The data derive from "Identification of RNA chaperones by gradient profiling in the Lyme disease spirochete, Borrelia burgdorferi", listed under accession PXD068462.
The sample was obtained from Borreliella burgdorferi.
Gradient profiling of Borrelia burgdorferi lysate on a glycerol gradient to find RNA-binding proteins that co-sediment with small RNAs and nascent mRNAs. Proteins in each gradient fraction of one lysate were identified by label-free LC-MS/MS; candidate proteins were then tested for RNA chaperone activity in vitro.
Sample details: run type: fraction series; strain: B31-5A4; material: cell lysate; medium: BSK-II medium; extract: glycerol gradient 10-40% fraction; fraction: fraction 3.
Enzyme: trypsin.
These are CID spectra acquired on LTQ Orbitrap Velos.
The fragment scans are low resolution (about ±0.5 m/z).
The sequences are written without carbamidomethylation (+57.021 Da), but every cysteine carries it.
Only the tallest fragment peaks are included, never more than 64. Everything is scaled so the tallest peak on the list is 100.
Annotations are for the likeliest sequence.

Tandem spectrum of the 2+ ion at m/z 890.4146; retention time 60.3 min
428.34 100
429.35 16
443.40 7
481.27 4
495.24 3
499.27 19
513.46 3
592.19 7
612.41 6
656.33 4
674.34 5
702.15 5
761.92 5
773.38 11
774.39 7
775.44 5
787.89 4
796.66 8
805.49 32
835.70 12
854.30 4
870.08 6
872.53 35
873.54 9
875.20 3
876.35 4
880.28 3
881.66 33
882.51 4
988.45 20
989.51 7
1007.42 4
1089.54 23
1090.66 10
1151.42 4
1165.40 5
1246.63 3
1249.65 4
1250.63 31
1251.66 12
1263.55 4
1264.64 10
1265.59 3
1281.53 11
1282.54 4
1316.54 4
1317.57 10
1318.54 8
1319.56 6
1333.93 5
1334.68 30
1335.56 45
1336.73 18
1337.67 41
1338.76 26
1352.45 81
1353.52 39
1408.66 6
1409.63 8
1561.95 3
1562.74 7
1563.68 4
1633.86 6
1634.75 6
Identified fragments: 428.34 = y4, 1352.45 = b13, 1335.56 = b13-NH3, 1353.52 = b13 iso1, 881.66 = precursor-H2O++, 805.49 = y15++, 1089.54 = y10, 988.45 = y9, 499.27 = y5, 429.35 = y4 iso1, 1281.53 = b12, 1090.66 = y10 iso1, 989.51 = y9 iso1, 1562.74 = b15, 612.41 = y6, 761.92 = y14++, 674.34 = b7-NH3, 1282.54 = b12 iso1, 1263.55 = b12-H2O, 1563.68 = b15 iso1, 1249.65 = y11, 876.35 = b9-NH3, 481.27 = y5-H2O, 1151.42 = b11-NH3
Candidate: AVSN[Deamidated]ASCTTN[Deamidated]CLAPLAK
Match confidence: 30%
Not ruled out: n/a